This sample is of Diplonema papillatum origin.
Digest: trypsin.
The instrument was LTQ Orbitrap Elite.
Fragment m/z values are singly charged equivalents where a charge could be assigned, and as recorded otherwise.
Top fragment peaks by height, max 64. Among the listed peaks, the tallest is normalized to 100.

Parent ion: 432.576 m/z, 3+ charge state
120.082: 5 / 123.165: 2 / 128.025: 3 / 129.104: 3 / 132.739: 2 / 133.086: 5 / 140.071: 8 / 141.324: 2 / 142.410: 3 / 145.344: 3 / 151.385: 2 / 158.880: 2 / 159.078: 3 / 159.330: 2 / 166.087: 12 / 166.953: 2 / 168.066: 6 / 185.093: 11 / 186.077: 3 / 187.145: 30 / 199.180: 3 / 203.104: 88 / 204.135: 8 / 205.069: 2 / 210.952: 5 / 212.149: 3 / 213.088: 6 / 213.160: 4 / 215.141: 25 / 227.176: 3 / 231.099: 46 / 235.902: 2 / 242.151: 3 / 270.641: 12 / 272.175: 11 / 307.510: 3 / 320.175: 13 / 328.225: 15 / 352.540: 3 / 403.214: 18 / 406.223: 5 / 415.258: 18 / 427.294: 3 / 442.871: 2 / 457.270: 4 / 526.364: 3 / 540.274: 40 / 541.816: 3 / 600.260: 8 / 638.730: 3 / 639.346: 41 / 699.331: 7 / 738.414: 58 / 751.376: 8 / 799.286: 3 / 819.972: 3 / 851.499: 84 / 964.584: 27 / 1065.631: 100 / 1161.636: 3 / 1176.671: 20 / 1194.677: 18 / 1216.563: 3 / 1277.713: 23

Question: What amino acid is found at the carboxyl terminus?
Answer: Arginine, i.e. R.

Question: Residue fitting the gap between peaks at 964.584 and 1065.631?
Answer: The step is 101.047; threonine (T) has residue mass 101.048 and matches it.

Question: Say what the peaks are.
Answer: y2 +PR = 272.175, y3 +M = 403.214, y4 +H = 540.274, y4++ = 270.641, y5 +V = 639.346, y5++ = 320.175, y6 +V = 738.414, y7 +L = 851.499, y8 +L = 964.584, y9 +T = 1065.631, y10 +E = 1194.677, b2 +TE = 231.099, y10-H2O = 1176.671, b2-H2O = 213.088, a2 = 203.104, internal TL-CO = 187.145, internal LL-CO = 199.180, internal LV = 213.160, internal TL = 215.141, internal LL = 227.176, internal TLL = 328.225, internal TLLV = 427.294, internal ETLL = 457.270

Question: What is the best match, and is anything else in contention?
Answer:
* TETLLVVHMPR, 99%

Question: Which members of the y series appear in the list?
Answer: y2, y3, y4, y5, y6, y7, y8, y9 and y10.

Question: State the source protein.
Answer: Antithrombin-III (SERPINC1, P41361, Bos taurus), residues 345 to 355.

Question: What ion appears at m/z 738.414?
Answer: m/z: 738.414 | Ion: y6 | Description: the last 6 residues (VVHMPR), charge 1+

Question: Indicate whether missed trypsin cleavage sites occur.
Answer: None present.